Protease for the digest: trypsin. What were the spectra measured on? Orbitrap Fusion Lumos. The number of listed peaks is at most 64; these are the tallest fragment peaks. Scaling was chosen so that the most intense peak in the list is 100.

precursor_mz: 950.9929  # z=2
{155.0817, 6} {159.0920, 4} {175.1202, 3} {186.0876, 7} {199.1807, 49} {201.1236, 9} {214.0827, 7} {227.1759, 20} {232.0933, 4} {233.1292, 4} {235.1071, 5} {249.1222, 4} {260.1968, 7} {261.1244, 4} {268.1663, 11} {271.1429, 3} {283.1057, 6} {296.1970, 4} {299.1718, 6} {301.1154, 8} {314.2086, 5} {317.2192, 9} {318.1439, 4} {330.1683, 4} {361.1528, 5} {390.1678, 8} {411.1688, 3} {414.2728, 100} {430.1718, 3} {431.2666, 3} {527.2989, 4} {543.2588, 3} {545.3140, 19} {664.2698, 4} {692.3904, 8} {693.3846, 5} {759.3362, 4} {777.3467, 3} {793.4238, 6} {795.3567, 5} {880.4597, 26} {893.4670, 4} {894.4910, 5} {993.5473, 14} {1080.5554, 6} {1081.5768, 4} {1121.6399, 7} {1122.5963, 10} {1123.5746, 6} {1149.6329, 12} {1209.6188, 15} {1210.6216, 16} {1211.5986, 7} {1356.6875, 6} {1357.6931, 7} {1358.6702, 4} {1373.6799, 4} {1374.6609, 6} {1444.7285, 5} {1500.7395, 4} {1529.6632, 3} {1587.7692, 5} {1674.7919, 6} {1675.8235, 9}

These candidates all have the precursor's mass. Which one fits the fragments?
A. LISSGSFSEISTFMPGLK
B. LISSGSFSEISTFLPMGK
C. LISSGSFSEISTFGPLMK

Option A. Ion types: b and y; matched: 16 for A, 13 for B and 13 for C.

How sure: 99%
Fragment ions: 155.0817 is PG internal | 199.1807 is a2 | 201.1236 is IS internal | 214.0827 is SSG-H2O internal | 227.1759 is b2 | 232.0933 is SSG internal | 235.1071 is SF internal | 249.1222 is TF internal | 260.1968 is y2 | 268.1663 is PGL internal | 296.1970 is b3-H2O | 314.2086 is b3 | 317.2192 is y3 | 330.1683 is SEI internal | 414.2728 is y4 | 545.3140 is y5 | 692.3904 is y6 | 793.4238 is y7 | 880.4597 is y8 | 993.5473 is y9 | 1122.5963 is y10 | 1209.6188 is b12 | 1210.6216 is b12 13C | 1356.6875 is b13 | 1357.6931 is b13 13C | 1500.7395 is y14 | 1587.7692 is y15 | 1674.7919 is y16